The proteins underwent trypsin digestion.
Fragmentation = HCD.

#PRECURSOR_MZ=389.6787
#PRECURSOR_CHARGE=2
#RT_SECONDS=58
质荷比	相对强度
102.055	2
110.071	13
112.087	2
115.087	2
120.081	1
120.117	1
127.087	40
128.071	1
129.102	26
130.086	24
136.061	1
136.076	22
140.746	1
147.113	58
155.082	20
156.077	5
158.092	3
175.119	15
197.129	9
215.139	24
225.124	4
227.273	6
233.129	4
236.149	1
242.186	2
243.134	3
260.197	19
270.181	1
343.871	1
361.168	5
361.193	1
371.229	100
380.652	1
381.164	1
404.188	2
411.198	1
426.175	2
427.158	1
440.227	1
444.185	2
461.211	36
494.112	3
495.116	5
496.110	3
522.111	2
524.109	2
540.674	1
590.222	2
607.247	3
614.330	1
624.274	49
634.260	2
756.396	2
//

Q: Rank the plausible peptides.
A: GPYGNDR
Chance of being right: 99%
Next best: none

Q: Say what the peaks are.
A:
  112.087 R-17 immonium
  127.087 a2
  136.076 Y immonium
  155.082 b2
  158.092 y1-17
  175.119 y1
  361.168 y6^2+
  381.164 p-17^2+
  404.188 y3
  444.185 y4-17
  461.211 y4
  607.247 y5-17
  624.274 y5

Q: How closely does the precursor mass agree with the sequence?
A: Compared with the calculated m/z (389.6776), the error amounts to +2.9 ppm.